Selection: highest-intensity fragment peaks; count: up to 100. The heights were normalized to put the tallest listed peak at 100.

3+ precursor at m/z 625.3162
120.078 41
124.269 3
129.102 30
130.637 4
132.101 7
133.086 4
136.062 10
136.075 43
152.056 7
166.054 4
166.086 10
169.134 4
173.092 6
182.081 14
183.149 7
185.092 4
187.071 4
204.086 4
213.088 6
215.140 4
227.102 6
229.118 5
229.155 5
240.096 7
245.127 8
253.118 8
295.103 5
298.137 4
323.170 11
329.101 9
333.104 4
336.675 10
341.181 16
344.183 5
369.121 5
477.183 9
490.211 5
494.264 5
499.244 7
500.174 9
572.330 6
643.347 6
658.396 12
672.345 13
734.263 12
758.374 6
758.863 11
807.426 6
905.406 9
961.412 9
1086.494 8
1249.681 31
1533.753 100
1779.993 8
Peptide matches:
  KPDPPHIKNLSFHNDD (0.90)
PTMs: none
Calculated mass: 1872.9119 Da
Error: +7.9 ppm
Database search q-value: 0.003
Protein's organism: Homo sapiens
Precursor neutral mass: 1872.927 Da
Marked peaks:
120.078  imm. F
323.170  b3-H2O
336.675  b6^2
341.181  b3
500.174  y4
672.345  b6
734.263  y6
758.374  y13-H2O^2
758.863  y13-NH3^2
961.412  y8
1533.753  y13

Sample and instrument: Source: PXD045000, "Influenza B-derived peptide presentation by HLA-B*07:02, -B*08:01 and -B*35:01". The material is from Homo sapiens. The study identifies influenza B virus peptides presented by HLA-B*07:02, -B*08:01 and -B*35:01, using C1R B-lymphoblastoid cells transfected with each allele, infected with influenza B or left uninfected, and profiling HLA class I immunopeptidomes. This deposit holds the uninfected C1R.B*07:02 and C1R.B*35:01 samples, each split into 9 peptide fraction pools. Recorded for this sample: strain: C1R.B*35:01; material: B-lymphoblastoid cells; genotype: transfected with HLA-B*35:01; treatment: uninfected; extract: HLA class I peptides immunopurified with W6/32 antibody; fraction: pool 5. Protease digestion: not performed. The data come from Q Exactive.